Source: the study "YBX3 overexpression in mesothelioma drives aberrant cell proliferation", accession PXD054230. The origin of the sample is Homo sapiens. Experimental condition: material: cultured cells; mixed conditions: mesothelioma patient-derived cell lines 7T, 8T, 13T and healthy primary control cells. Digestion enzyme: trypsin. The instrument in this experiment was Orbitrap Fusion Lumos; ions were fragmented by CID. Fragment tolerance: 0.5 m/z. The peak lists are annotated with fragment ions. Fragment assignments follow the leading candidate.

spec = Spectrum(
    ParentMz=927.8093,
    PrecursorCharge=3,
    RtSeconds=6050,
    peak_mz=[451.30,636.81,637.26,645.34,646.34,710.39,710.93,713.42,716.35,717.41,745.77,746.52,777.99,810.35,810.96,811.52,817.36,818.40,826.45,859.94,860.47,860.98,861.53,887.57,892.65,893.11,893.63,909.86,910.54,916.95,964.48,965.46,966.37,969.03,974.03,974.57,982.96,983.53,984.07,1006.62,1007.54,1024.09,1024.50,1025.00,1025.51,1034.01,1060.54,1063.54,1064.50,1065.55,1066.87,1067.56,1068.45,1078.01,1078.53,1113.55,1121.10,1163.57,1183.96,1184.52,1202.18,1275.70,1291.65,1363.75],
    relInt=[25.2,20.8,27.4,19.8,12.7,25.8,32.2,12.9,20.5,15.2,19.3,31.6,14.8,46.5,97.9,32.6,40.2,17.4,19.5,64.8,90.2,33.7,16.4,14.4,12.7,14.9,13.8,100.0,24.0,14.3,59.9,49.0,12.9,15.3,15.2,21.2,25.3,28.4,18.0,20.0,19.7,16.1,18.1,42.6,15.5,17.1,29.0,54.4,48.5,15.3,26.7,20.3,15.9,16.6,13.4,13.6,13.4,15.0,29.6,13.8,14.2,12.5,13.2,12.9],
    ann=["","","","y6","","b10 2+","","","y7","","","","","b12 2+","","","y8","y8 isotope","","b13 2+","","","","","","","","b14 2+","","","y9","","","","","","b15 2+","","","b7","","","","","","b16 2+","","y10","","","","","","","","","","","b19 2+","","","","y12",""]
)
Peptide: (+304.21)-SLGISPFHEFAEVVFTANDSGPR (99%)
PTMs: a TMTpro tag on the N-terminus | Molecular formula: C120[13C]7H190N30[15N]2O38 | Monoisotopic mass: 2780.4094 Da | Share of listed intensity explained: 33% | Backbone bonds with an ion: 10 of 22 | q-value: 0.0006 | Precursor neutral mass: 2780.406 Da | Order taken from the database: S1-F7, H8-F10, N18-D19, S20-R23